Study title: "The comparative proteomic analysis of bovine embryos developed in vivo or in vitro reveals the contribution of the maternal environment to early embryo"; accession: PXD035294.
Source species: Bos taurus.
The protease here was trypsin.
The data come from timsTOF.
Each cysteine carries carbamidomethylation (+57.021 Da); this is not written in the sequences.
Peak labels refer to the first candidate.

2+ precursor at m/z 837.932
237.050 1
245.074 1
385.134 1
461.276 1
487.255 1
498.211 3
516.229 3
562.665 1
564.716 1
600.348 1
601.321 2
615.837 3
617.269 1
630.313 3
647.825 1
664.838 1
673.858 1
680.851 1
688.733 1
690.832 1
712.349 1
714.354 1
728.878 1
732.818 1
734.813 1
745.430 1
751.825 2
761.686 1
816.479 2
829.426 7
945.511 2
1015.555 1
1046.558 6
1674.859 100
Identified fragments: 461.276 -> y4 | 498.211 -> b5-H2O | 516.229 -> b5 | 600.348 -> y5-NH3 | 615.837 -> y11++ | 664.838 -> y12-NH3++ | 712.349 -> b7-H2O | 714.354 -> b13++ | 728.878 -> y13-H2O++ | 745.430 -> y6 | 816.479 -> y7 | 829.426 -> p-NH3++ | 945.511 -> y8 | 1046.558 -> y9 | 1674.859 -> p
First choice: SLEDALTEAQRVNTK
ID confidence: 99%
Modifications: none
Elemental formula: C69H119N21O27
Calculated monoisotopic mass: 1673.8584 Da
Matched intensity: 84%
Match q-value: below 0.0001
Protein match: Structural maintenance of chromosomes protein (SMC2, F1MY41)
Taxon: Bos taurus